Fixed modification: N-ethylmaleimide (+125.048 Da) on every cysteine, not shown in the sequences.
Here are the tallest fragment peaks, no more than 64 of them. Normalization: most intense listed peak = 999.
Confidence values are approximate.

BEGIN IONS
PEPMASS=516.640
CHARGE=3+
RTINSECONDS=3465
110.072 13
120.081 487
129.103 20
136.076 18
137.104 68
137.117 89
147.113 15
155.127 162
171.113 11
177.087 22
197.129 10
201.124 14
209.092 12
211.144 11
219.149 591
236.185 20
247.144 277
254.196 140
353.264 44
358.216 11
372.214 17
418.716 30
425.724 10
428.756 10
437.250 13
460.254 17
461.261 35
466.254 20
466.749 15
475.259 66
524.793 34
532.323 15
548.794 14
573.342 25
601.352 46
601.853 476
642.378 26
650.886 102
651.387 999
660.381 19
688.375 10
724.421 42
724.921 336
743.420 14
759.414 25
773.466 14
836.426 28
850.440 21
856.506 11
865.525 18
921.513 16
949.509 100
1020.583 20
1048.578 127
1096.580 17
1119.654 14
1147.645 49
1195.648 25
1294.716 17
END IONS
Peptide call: VFVGNR(+10)PTNSIVVK(+8) [confident]
Modifications: a heavy SILAC label on R6 and a heavy SILAC label on K14 | Chemical formula: C57[13C]12H116N14[15N]6O19 | Explained intensity: 76%
Peaks accounted for: 120.081 (Imm-F), 137.117 (y1-H2O), 155.127 (y1), 201.124 (int. SI), 219.149 (a2), 236.185 (y2-H2O), 247.144 (b2), 254.196 (y2), 353.264 (y3), 437.250 (int. VGNR(+10)), 573.342 (y10^2+), 601.853 (y11^2+), 642.378 (y12-H2O^2+), 651.387 (y12^2+), 724.921 (y13^2+), 865.525 (y8), 1195.648 (b11), 1294.716 (b12)

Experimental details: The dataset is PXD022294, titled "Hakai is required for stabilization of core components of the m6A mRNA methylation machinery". Species of origin: Drosophila melanogaster. Experimental condition: strain: S2R+; material: cells; silac mix: Hakai knockdown (heavy) vs lacZ control knockdown (light), forward. Cleaved with trypsin. MS/MS on Q Exactive Plus, fragmentation by HCD.